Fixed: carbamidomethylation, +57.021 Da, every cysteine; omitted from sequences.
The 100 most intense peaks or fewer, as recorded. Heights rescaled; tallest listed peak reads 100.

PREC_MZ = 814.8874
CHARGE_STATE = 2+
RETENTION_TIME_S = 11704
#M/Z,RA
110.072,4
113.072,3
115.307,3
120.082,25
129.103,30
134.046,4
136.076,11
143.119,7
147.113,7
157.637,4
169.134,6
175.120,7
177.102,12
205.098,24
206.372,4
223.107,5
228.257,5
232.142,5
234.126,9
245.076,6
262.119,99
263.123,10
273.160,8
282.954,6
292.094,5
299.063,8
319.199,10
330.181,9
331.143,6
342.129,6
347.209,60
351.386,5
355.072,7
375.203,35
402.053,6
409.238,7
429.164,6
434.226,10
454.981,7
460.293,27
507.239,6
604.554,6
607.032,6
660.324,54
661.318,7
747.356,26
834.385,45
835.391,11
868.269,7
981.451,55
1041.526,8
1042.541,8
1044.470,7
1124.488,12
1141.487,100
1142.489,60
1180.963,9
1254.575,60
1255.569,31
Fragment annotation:
mz,ion
147.113,y1
319.199,y3
434.226,y4
660.324,y6
747.356,y7
834.385,y8
981.451,y9
1141.487,y10
1254.575,y11
205.098,b2
262.119,b3
375.203,b4
129.103,y1-H2O
177.102,a2
234.126,a3
347.209,a4
245.076,int(ED)
342.129,int(PED)
429.164,int(SPED)
120.082,imm(F)
263.123,b3 13C
835.391,y8 13C
1142.489,y10 13C
1255.569,y11 13C
Peptide matches:
#1 GFGLICFSSPEDATK, confident
Formula: C72H109N17O24S
Calculated mass: 1627.7552 Da
Observed mass: 1627.760 Da

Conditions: Organism of origin: Homo sapiens. Recorded for this sample: strain: HEK293T; material: cells; method: Q Exactive, data-dependent MS/MS. The proteins were cleaved with trypsin. Fragmented using HCD.